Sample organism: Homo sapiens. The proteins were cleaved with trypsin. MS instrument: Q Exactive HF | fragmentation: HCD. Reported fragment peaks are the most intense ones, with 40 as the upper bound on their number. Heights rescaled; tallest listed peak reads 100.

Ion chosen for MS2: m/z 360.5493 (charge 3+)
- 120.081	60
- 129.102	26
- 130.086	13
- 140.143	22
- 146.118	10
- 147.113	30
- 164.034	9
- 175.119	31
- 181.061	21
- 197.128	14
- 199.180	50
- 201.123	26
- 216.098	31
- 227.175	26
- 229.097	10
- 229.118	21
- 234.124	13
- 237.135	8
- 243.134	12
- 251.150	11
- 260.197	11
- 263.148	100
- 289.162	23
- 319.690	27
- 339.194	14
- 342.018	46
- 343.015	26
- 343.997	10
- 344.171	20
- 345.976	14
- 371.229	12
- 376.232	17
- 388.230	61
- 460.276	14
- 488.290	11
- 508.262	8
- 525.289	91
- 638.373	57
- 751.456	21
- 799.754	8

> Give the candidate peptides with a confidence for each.
* SQILIHVNR (99%)

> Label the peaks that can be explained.
- 175.119: y1
- 289.162: y2
- 388.230: y3
- 525.289: y4
- 263.148: y4++
- 638.373: y5
- 319.690: y5++
- 751.456: y6
- 376.232: y6++
- 216.098: b2
- 508.262: y4-NH3
- 488.290: y8-NH3++
- 199.180: int. IL-CO
- 227.175: int. IL
- 237.135: int. HV
- 251.150: int. IH

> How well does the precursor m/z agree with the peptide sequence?
The computed m/z is 360.5489; the error is therefore +1.2 ppm.

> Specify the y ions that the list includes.
y1, y2, y3, y4, y5 and y6.

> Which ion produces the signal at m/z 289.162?
The annotation at m/z 289.162 is y2, which stands for the last 2 residues (NR), charge 1+.

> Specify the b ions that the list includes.
b2.